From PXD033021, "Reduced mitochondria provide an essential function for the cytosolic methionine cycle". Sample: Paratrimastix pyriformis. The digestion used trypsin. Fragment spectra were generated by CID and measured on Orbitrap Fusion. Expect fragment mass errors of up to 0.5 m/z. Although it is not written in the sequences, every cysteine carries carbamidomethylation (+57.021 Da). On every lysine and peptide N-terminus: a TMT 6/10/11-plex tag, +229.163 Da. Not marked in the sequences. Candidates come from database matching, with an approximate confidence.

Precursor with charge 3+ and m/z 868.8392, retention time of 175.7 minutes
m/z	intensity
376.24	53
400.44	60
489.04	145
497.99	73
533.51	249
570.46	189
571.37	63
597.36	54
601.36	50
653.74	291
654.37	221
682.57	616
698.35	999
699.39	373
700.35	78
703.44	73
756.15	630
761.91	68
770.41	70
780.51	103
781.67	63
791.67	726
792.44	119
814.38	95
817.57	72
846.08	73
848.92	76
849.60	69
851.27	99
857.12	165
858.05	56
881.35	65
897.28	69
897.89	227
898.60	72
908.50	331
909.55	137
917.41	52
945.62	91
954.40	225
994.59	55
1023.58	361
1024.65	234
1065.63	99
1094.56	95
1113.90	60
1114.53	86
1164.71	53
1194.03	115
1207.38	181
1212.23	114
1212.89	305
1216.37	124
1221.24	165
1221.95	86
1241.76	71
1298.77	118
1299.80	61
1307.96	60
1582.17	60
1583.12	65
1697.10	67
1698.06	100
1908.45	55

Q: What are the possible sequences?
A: AVGLPITLAQLGFADPLPPDTIR
Match confidence: near certain

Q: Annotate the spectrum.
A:
601.36 y5
698.35 y6
908.50 y8
1023.58 y9
1094.56 y10
1241.76 y11
1298.77 y12
770.41 y14^2
400.44 b2
570.46 b4
780.51 b6
994.59 b8
533.51 b9^2
1194.03 b10
653.74 b11^2
682.57 b12^2
756.15 b13^2
1582.17 b14
791.67 b14^2
1697.10 b15
848.92 b15^2
897.89 b16^2
954.40 b17^2
1065.63 b9 or y20-18^2
571.37 b4 isotope
699.39 y6 isotope
781.67 b6 isotope
909.55 y8 isotope
1024.65 y9 isotope
1299.80 y12 isotope
1583.12 b14 isotope